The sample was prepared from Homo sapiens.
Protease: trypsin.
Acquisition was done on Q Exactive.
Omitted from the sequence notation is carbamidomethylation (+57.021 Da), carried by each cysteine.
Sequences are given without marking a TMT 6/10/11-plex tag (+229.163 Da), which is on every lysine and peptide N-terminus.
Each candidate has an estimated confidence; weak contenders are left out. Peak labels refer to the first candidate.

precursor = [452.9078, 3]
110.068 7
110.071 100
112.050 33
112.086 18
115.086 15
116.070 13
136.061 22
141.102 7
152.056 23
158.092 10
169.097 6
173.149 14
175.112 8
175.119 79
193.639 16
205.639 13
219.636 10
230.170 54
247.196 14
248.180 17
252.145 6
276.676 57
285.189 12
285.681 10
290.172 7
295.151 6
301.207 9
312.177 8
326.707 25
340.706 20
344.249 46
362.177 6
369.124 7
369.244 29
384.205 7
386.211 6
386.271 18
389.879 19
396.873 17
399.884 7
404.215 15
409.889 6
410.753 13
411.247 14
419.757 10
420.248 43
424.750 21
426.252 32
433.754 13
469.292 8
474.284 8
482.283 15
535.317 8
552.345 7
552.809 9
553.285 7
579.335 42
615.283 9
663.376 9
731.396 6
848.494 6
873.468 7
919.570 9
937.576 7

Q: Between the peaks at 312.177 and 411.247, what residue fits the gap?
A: Observed difference: 99.070. Matching residue: valine (V). Residue mass: 99.068.

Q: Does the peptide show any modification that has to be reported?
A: Yes, the peptide has phosphorylation on S3.

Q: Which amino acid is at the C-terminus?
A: That is arginine (R).

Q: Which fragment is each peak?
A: {"175.119": "y1 +R", "312.177": "y2 +H", "411.247": "y3 +V", "482.283": "y4 +A", "579.335": "y5 +P", "290.172": "y5^2", "386.271": "b1 +R", "193.639": "b1^2", "158.092": "y1-17", "295.151": "y2-17", "873.468": "y8-98", "552.345": "b3-98", "276.676": "b3-98^2", "340.706": "b4-98^2", "848.494": "b6-98", "424.750": "b6-98^2", "474.284": "b7-98^2", "420.248": "p-98^3", "141.102": "int(PA-28)", "169.097": "int(PA)", "110.071": "imm(H)", "112.086": "imm(R-17)", "230.170": "intact tag"}

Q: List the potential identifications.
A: RPS[+79.9663]QPAVHR
Probability: 0.99

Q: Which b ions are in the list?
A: b1.

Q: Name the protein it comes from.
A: Elongator complex protein 6 (ELP6, Q0PNE2), residues 231 to 239.

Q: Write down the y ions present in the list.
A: y1, y2, y3, y4 and y5.

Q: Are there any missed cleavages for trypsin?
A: No, none.